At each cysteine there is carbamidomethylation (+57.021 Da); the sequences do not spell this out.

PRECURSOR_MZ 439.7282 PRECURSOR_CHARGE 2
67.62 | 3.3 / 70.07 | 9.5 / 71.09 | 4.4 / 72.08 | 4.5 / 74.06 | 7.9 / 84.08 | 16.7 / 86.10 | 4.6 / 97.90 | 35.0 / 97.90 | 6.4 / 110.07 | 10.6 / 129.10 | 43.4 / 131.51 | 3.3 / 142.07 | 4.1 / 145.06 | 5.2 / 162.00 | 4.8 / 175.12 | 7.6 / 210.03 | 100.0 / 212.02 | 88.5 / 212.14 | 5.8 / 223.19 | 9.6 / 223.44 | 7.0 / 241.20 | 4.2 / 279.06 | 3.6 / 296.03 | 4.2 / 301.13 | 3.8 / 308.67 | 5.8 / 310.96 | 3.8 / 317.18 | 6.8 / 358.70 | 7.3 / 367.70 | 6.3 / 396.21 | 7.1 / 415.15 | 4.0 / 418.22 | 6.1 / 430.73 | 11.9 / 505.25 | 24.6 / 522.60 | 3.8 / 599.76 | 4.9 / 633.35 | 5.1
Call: SGTKSWGR - 99%
Monoisotopic mass: 877.4406 Da
Precursor mass error: +1.4 ppm
Explained intensity: 24%
Stretches of unproven order: W6-G7
Annotation:
  175.12 y1
  418.22 y3
  505.25 y4
  633.35 y5
  317.18 y5^2
  367.70 y6^2
  396.21 y7^2
  145.06 b2
  308.67 y5-NH3^2
  358.70 y6-H2O^2
  430.73 parent-H2O^2
  74.06 imm T
  84.08 imm K-NH3

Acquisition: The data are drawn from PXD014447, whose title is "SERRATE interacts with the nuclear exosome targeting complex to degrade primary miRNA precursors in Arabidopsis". The sample originates from Arabidopsis thaliana. Proteolysis was carried out with trypsin. Note that the instrument was Q Exactive.